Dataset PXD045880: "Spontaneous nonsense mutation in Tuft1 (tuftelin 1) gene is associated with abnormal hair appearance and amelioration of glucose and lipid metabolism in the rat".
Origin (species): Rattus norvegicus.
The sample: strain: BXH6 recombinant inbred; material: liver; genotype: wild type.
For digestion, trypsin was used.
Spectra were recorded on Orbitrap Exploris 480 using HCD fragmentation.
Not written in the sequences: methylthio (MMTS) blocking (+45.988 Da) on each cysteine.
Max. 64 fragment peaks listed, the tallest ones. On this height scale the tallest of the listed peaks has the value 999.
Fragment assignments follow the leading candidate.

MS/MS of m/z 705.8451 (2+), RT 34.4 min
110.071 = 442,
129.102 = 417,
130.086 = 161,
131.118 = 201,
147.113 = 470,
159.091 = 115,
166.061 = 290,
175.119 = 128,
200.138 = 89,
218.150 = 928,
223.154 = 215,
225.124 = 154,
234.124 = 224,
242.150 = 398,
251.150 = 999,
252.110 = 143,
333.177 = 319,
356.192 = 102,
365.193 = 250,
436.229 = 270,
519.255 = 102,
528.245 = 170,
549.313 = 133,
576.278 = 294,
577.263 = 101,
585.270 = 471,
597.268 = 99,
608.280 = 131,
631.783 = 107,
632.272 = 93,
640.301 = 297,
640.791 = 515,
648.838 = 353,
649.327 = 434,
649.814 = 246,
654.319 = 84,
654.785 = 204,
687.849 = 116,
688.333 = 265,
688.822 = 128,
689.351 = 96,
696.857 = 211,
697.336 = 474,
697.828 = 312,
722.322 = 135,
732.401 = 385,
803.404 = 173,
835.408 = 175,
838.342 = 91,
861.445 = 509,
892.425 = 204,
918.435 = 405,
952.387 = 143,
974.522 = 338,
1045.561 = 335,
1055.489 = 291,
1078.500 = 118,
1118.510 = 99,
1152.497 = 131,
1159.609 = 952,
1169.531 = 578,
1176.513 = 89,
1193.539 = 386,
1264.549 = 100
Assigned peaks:
| m/z | ion |
|---|---|
| 110.071 | Imm-H |
| 129.102 | y1-H2O |
| 130.086 | y1-NH3 |
| 147.113 | y1 |
| 159.091 | Imm-W |
| 200.138 | y2-H2O |
| 218.150 | y2 |
| 225.124 | b2-NH3 |
| 242.150 | b2 |
| 252.110 | internal-NH |
| 333.177 | y3 |
| 356.192 | b3 |
| 519.255 | y4 |
| 528.245 | y9++ |
| 576.278 | y5 |
| 585.270 | y10++ |
| 597.268 | b10++ |
| 608.280 | b5 |
| 640.301 | y11-H2O++ |
| 640.791 | y11-NH3++ |
| 697.336 | p-NH3++ |
| 722.322 | b6 |
| 803.404 | y7 |
| 835.408 | b7 |
| 892.425 | b8 |
| 918.435 | y8 |
| 1055.489 | y9 |
| 1078.500 | b9 |
| 1152.497 | y10-NH3 |
| 1169.531 | y10 |
| 1176.513 | b10-NH3 |
| 1193.539 | b10 |
Interpretation: IQNHDNLGWDAK
Estimated probability: 0.99
Elemental formula: C61H91N19O20
Calculated monoisotopic mass: 1409.6688 Da
Mass error: +4.9 ppm
Bonds covered: 10 of 11
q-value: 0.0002
From protein: Iron-sulfur clusters transporter ABCB7, mitochondrial (Abcb7, Q704E8)
Taxon: Rattus norvegicus